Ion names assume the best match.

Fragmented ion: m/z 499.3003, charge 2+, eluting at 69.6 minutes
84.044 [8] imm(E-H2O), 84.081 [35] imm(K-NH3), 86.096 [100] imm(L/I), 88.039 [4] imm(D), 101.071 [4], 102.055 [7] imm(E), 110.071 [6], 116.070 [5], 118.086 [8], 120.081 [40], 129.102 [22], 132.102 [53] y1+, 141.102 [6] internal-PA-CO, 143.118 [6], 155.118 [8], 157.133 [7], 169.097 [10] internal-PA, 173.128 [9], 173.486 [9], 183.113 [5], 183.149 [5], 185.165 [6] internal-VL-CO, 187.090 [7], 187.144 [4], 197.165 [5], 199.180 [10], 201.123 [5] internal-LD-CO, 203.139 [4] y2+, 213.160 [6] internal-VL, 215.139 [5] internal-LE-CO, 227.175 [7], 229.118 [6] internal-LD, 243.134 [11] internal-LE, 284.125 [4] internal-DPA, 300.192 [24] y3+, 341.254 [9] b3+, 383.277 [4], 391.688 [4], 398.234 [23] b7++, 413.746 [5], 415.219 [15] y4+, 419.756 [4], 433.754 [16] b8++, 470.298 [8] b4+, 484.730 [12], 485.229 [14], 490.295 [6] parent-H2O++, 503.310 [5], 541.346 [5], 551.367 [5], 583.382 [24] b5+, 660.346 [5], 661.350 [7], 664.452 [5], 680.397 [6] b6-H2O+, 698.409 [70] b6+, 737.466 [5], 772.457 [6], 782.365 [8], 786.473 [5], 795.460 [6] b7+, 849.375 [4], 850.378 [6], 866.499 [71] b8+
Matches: {"KVLELDPAL": 0.99}
Elemental formula: C46H80N10O14 | Mass error: +0.5 ppm | Matched intensity: 67% | Backbone bonds with an ion: 6 of 8 | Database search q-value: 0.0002 | Protein: AH receptor-interacting protein (AIP, O00170) | Location: 290-298

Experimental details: The origin of the sample is Homo sapiens. Experimental condition: run type: fraction series; strain: SK-N-MC expressing HLA-A*02:01; material: cells; health: Ewing sarcoma; treatment: interferon gamma; dose: 100 IU/mL; time: 24 h; extract: HLA class I peptides (bb7.2 immunoprecipitation); fraction: 3. Which protease was used? None; the peptides were measured undigested. Recorded with HCD fragmentation (instrument: Orbitrap Fusion).